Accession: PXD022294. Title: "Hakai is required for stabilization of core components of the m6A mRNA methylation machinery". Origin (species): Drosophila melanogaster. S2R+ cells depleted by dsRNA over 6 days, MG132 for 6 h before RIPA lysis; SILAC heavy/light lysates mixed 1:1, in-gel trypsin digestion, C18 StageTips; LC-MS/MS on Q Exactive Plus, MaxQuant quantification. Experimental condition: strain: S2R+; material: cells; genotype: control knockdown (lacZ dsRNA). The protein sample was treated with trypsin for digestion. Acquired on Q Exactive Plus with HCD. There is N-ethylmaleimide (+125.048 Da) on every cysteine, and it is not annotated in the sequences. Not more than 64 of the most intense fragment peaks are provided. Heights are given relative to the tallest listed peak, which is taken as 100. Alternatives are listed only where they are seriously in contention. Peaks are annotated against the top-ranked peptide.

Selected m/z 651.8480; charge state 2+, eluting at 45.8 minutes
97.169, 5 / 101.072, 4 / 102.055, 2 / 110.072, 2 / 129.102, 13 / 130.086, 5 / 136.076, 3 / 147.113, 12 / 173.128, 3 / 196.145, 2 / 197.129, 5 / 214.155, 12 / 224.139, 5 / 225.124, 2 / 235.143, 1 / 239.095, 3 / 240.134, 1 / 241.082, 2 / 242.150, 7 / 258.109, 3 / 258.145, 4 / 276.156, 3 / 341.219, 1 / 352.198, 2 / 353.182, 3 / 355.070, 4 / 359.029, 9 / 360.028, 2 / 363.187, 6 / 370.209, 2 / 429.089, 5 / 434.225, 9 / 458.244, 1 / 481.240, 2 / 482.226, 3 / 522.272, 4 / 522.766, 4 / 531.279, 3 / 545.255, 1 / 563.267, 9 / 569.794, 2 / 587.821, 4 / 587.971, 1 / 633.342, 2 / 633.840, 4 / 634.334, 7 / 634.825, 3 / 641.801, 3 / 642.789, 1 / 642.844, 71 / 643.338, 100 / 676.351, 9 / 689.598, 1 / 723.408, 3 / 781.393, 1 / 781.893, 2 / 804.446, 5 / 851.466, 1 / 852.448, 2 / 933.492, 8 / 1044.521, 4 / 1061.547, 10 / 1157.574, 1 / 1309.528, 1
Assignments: 147.113 y1 +K, 276.156 y2 +E, 363.187 y3 +S, 434.225 y4 +A, 563.267 y5 +E, 676.351 y6 +I, 804.446 y7 +K, 933.492 y8 +E, 1061.547 y9 +Q, 531.279 y9++, 587.821 y10++ +L, 242.150 b2 +QL, 370.209 b3 +Q, 129.102 y1-H2O, 130.086 y1-NH3, 258.145 y2-H2O, 545.255 y5-H2O, 458.244 y8-H2O++, 1044.521 y9-NH3, 522.272 y9-H2O++, 522.766 y9-NH3++, 224.139 b2-H2O, 225.124 b2-NH3, 352.198 b3-H2O, 353.182 b3-NH3, 481.240 b4-H2O, 482.226 b4-NH3, 723.408 b6-NH3, 851.466 b7-H2O, 852.448 b7-NH3, 569.794 b10-H2O++, 101.072 a1, 214.155 a2, 642.844 prec-H2O++, 643.338 prec-NH3++, 258.109 internal QE, 102.055 imm. E
Top hit: QLQEKIEASEK
Confidence: near certain
Monoisotopic mass: 1301.6827 Da
Precursor error: -1.0 ppm
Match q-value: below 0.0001
Source protein: Golgin-245 (Golgin245, Q9W1R3)
Position in protein: 1123-1133
Organism: Drosophila melanogaster
Precursor neutral mass: 1301.681 Da